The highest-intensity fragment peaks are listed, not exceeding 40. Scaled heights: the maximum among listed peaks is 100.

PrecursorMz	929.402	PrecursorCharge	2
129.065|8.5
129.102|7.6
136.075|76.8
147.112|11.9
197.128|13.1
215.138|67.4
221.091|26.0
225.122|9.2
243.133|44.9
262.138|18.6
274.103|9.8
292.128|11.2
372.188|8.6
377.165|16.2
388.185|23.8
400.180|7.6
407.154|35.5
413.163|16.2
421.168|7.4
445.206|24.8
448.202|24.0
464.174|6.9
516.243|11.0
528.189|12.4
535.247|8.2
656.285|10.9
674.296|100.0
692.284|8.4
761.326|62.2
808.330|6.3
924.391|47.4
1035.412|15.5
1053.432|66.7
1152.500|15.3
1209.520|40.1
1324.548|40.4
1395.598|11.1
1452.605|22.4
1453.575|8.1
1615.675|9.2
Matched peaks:
147.11  y1 +K
262.14  y2 +D
377.17  y3 +D
448.20  y4 +A
674.30  y6 +PE
761.33  y7 +S
924.39  y8 +Y
1053.43  y9 +E
1152.50  y10 +V
1209.52  y11 +G
1324.55  y12 +D
1452.61  y14 +GA
1615.68  y15 +Y
808.33  y15^2+
243.13  b2 +EI
129.10  y1-18
656.29  y6-18
1035.41  y9-18
225.12  b2-18
388.19  b3-18
445.21  b4-18
516.24  b5-18
215.14  a2
129.07  internal-GA
221.09  internal-YG
292.13  internal-YGA
407.15  internal-YGAD
413.16  internal-PEAD
528.19  internal-PEADD
136.08  imm Y
Peptide matches:
1. EIYGADGVEYSPEADDK (99%)
Elemental formula: C80H116N18O33 | Monoisotopic mass: 1856.7952 Da | Explained intensity: 91% | Bonds covered: 13 of 16 | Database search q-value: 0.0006 | Protein: formate--tetrahydrofolate ligase (fthS, Q54G53) | Species: Dictyostelium discoideum

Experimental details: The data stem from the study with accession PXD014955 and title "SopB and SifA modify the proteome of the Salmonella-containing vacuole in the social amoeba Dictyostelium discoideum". Species listed for the study: Dictyostelium discoideum and Salmonella enterica subsp. enterica serovar Typhimurium str. 14028S. Recorded for this sample: fraction: gel slice 4. Protein digestion was performed with trypsin. The spectra come from Q Exactive, and fragmentation was by HCD.